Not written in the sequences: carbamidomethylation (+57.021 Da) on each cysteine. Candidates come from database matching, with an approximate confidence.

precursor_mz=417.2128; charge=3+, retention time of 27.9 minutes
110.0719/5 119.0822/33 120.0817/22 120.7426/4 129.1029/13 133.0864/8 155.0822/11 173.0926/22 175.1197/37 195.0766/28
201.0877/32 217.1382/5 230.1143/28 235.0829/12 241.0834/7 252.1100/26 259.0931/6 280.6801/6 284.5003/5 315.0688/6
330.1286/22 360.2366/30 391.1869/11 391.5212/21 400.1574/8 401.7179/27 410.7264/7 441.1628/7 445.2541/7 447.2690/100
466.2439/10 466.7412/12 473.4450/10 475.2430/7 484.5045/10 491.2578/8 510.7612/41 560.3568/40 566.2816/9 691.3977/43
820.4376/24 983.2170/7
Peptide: TQAEEMLSGKR (prob. 0.99)
Elemental formula: C50H88N16O19S; Monoisotopic mass: 1248.6132 Da; Precursor mass error: +2.7 ppm; Matched intensity: 63%; Cleavages seen: 8 of 10; Protein match: Phosphatidylinositol 3-kinase regulatory subunit beta (PIK3R2, O00459); Location: 630-640; Observed mass: 1248.617 Da; Residues whose order the peaks leave open: T1-Q2, G9-K10
Fragment annotation:
m/z 175.1197: y1+
m/z 360.2366: y3+
m/z 447.2690: y4+
m/z 560.3568: y5+
m/z 280.6801: y5++
m/z 691.3977: y6+
m/z 820.4376: y7+
m/z 410.7264: y7++
m/z 475.2430: y8++
m/z 510.7612: y9++
m/z 230.1143: b2+
m/z 401.7179: y7-H2O++
m/z 566.2816: y10-NH3++
m/z 173.0926: internal AE-CO
m/z 201.0877: internal AE
m/z 241.0834: internal EE-H2O
m/z 259.0931: internal EE
m/z 330.1286: internal AEE

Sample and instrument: The biological material was derived from Homo sapiens. The digesting enzyme was trypsin. Fragmentation type: HCD.